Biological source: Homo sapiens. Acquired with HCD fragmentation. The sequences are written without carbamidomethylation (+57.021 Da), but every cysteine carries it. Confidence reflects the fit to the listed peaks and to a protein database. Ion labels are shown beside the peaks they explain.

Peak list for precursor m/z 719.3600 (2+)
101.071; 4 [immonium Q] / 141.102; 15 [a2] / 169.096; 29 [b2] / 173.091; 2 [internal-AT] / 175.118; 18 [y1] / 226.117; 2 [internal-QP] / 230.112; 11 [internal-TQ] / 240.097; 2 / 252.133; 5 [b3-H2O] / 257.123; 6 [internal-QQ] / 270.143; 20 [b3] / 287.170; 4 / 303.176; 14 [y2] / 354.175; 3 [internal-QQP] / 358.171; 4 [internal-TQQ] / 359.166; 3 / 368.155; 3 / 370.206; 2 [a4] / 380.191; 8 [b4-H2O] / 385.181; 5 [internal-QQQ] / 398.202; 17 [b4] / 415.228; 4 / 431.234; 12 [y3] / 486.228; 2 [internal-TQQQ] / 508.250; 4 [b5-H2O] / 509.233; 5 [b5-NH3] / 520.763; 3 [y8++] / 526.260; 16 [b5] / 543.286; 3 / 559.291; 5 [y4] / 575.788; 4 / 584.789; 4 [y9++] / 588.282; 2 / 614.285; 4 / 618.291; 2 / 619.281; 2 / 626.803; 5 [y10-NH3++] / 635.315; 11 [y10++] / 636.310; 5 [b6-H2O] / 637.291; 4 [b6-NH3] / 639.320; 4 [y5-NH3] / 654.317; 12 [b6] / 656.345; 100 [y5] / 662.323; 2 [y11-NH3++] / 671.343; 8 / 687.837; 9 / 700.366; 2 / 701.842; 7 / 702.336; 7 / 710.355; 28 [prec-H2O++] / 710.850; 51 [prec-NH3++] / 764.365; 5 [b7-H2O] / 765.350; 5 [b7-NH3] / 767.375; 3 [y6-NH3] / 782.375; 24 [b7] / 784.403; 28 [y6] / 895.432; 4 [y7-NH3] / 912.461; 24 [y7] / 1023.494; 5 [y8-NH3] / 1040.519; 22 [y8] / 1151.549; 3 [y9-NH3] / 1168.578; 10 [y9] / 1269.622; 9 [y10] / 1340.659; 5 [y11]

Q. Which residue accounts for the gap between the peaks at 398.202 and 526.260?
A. Between the peaks lies a gap of 128.058, matching glutamine (Q), for which the residue mass is 128.059.

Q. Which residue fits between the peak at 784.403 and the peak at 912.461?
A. The spacing comes out at 128.058. That corresponds to glutamine (Q), residue mass 128.059.

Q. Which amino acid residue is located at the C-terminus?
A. Residue: arginine (R).

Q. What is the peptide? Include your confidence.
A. PATQQQQPQQQR
Assignment confidence: high, 99%

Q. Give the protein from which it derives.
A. Heterogeneous nuclear ribonucleoprotein U (HNRNPU, Q00839), residues 166 to 177.

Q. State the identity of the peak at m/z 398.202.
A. The m/z 398.202 peak is b4, meaning the first 4 residues (PATQ), charge 1+.

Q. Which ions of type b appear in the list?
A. b2, b3, b4, b5, b6 and b7.

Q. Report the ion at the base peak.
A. The signal at m/z 656.345 corresponds to y5, namely the last 5 residues (PQQQR), charge 1+.